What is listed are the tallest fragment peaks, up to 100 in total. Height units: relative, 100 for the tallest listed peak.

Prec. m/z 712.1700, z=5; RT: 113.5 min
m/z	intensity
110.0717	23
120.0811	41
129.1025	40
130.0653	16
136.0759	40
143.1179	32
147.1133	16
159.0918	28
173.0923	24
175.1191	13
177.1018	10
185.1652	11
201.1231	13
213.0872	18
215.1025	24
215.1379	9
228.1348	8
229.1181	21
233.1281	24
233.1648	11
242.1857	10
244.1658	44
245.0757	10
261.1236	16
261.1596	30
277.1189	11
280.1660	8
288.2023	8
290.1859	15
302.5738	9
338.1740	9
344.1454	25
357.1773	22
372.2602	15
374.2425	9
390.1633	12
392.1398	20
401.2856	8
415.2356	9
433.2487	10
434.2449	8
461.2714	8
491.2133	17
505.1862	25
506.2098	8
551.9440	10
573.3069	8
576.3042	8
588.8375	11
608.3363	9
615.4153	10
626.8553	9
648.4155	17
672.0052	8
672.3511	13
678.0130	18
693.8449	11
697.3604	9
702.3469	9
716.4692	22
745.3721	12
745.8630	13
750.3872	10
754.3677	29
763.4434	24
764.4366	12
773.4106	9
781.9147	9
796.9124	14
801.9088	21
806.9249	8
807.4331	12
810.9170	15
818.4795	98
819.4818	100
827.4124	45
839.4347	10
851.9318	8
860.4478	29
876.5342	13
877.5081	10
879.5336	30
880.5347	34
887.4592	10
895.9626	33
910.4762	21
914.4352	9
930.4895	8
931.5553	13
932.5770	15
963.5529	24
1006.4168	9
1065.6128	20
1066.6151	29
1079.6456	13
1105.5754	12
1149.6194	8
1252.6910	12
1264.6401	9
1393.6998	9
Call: IDLHSYNANVGVHSIVAIPYEDWSLDYIKPK (99%)
Explained intensity: 35%
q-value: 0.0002
From protein: Laminin subunit alpha (GEV33_008053, A0A8J6HHA1)
Position in protein: 1185-1215
Protein's organism: Tenebrio molitor
Neutral mass: 3555.814 Da
Assignments:
827.4124: y13²⁺
244.1658: y2
129.1025: y1-H2O
136.0759: Imm-Y
895.9626: b17²⁺
754.3677: b14²⁺
860.4478: b16²⁺
159.0918: Imm-W
963.5529: y8
763.4434: y6
110.0717: Imm-H
910.4762: y15-H2O²⁺
801.9088: b15-H2O²⁺
229.1181: b2
648.4155: y5
147.1133: y1
372.2602: y3
810.9170: b15²⁺
201.1231: a2
745.8630: b14-NH3²⁺
390.1633: int(PYE)
745.3721: b14-H2O²⁺
551.9440: y13³⁺
887.4592: b17-NH3²⁺
697.3604: y11²⁺
702.3469: b13-NH3²⁺
1264.6401: y10
1393.6998: y11
914.4352: b8
1149.6194: y9
851.9318: b16-NH3²⁺
Likely also present: LDQWYTTILLR/2 at m/z 711.39, with y1 175.1191, y2 288.2023, b3 357.1773, y3 401.2856, y5 615.4153, y6 716.4692, y7 879.5336, y8 1065.6128

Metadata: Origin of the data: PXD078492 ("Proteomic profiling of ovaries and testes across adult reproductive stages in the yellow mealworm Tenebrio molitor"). Source species: Tenebrio molitor. Sample conditions: material: ovary; time: 1 days post-eclosion. Proteolytic enzyme: trypsin. Tandem mass spectra were obtained on Q Exactive HF by means of HCD fragmentation.